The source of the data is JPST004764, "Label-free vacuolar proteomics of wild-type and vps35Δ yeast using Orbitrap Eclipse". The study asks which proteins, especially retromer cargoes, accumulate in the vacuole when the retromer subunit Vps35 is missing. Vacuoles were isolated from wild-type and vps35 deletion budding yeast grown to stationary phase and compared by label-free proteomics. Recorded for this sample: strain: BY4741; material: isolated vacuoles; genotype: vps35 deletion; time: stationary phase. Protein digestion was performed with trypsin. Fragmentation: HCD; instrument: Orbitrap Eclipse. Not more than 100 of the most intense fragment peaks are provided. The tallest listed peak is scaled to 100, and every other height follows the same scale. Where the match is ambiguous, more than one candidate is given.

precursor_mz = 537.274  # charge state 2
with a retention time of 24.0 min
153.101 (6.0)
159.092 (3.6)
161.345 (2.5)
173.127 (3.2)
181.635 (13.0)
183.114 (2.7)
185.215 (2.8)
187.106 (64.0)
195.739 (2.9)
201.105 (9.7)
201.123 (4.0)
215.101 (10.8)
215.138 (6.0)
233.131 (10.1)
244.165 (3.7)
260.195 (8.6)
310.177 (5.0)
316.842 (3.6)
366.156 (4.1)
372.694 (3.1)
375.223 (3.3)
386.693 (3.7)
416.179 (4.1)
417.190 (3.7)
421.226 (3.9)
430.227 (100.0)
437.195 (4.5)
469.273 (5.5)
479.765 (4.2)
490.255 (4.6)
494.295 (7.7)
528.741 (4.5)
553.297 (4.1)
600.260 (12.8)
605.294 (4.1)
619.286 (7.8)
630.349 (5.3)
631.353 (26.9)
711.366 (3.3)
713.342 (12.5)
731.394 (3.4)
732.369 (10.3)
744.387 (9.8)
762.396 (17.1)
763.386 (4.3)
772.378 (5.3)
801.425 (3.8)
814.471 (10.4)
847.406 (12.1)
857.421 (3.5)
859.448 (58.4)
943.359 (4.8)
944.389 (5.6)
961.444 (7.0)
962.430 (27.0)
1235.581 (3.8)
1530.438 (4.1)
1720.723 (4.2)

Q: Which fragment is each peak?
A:
mz,ion
260.195,y2 +IK
494.295,y4 +AY
631.353,y5 +H
762.396,y6 +M
859.448,y7 +P
430.227,y7++
479.765,y8++ +V
215.101,b2 +DV
187.106,a2
366.156,int. PMH
437.195,int. PMHA
600.260,int. PMHAY
713.342,int. PMHAYI

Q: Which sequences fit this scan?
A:
1. DVPMHAYIK [very strong, 99%]